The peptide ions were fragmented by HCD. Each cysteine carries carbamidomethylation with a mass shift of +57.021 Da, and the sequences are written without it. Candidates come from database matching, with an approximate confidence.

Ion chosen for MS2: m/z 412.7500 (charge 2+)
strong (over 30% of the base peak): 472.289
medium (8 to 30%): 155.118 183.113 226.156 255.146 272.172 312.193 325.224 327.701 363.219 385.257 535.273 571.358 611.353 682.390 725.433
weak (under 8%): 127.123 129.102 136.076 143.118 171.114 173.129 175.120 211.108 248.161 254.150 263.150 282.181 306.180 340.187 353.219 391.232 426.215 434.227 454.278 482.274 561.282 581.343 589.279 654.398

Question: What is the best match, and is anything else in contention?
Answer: [Carbamyl]-PIVSLPR
Conf.: 0.90
Also possible: nothing close

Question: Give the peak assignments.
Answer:
y1: 175.120
a2: 226.156
b2: 254.150
y2-NH3: 255.146
y2: 272.172
a3: 325.224
b3: 353.219
y3: 385.257
y4-H2O: 454.278
y4: 472.289
y5: 571.358

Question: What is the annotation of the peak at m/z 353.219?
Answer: The peak at m/z 353.219 is assigned to b3, which represents the first 3 residues (PIV), charge 1+.